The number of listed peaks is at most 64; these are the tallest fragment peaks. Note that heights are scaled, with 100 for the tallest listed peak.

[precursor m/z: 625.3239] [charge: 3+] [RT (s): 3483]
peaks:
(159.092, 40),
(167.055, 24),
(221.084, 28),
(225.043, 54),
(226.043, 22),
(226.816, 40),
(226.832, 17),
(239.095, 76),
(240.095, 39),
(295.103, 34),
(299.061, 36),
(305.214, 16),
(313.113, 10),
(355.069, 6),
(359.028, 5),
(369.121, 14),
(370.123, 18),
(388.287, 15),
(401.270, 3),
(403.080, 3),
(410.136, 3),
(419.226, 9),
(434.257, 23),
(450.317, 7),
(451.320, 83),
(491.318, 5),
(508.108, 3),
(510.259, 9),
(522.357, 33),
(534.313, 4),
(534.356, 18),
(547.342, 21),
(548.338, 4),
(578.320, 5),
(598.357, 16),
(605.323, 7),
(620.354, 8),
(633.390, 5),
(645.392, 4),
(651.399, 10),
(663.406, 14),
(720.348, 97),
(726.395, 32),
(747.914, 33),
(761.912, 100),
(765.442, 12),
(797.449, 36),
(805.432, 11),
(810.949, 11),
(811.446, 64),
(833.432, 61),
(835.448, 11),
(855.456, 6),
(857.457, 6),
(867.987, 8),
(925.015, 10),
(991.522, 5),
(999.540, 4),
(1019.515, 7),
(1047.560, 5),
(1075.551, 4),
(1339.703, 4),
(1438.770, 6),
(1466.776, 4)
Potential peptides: {"[TMTpro]-EGNDLWQEM[Oxidation]K[TMTpro]": "99%"}
Modified residues: a TMTpro tag on the N-terminus, oxidation on M9 and a TMTpro tag on K10; Molecular formula: C69[13C]14H130N16[15N]4O26S; Calculated monoisotopic mass: 1872.9537 Da; Precursor mass error: -2.0 ppm; Explained intensity: 30%; Backbone bonds with an ion: 7 of 9; Source protein: ATP synthase subunit beta (atpD, Q6MGM7); Taxon: Bdellovibrio bacteriovorus; Neutral mass: 1872.950 Da
Interpreted peaks: y1 +K[TMTpro] (451.320); y2 +M[Oxidation] (598.357); y4 +QE (855.456); b1 +[TMTpro]-E (434.257); b3 +GN (605.323); b4 +D (720.348); b5 +L (833.432); b6 +W (1019.515); y2-64 (534.356); y4-18^2 (419.226); a5 (805.432); a6 (991.522); imm W (159.092); intact tag (305.214)

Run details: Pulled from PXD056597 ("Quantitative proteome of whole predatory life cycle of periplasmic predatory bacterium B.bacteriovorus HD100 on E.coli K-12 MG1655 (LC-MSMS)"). Sample from Bdellovibrio bacteriovorus HD100. Experimental condition: strain: HD100 and K-12 MG1655; material: cell pellet; genotype: wild type; medium: Ca/HEPES buffer. The digestion used trypsin. The experiment used Orbitrap Fusion Lumos as its mass spectrometer.